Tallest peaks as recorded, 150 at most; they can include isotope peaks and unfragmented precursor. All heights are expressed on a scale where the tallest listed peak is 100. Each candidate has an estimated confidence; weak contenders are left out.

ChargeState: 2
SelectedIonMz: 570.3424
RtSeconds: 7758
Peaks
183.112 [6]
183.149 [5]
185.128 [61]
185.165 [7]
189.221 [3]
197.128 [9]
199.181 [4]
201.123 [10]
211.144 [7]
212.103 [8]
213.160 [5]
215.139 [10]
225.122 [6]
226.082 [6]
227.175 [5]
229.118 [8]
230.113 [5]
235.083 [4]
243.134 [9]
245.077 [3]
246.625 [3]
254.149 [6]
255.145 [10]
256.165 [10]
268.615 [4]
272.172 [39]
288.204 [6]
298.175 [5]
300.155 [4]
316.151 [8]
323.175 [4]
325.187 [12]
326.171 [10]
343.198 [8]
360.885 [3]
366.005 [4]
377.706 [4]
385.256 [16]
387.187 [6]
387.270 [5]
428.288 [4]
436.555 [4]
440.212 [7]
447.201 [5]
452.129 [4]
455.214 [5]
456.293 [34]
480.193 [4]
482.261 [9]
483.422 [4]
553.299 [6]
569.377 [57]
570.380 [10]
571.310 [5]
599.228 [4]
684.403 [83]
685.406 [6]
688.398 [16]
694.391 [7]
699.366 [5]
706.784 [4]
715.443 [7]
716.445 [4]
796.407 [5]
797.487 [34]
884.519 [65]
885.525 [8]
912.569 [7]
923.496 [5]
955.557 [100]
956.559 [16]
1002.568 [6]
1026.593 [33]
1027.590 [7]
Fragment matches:
y2	272.172
y3	385.256
y4	456.293
y7	797.487
y8	884.519
y9	955.557
y10	1026.593
b2	185.128
b3	256.165
b4	343.198
y2-NH3	255.145
b4-H2O	325.187
b6-H2O	553.299
int(SL-H2O)	183.112
int(IP-CO)	183.149
int(SL)	201.123
int(IP)	211.144
int(AAS-H2O)	212.103
int(LD)	229.118
int(AAS)	230.113
int(DLA)	300.155
int(SLD)	316.151
int(ASLD)	387.187
y8 M+1	885.525
y9 M+1	956.559
y10 M+1	1027.590
Proposed sequence: LAASLDLAIPR (0.99)
Chemical formula: C51H90N14O15 | Calculated monoisotopic mass: 1138.6710 Da | Intensity explained: 57% | Cleavages seen: 7 of 10 | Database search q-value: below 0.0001 | Protein match: Translocation and assembly module TamB C-terminal domain-containing protein (CT0208, Q8KFW2) | Residues: 746-756

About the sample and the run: The analysed material came from Chlorobaculum tepidum TLS. Conditions of this sample: material: whole cell lysate; time: 40 hours post incubation. The peptides result from digestion with trypsin. Fragmented by HCD.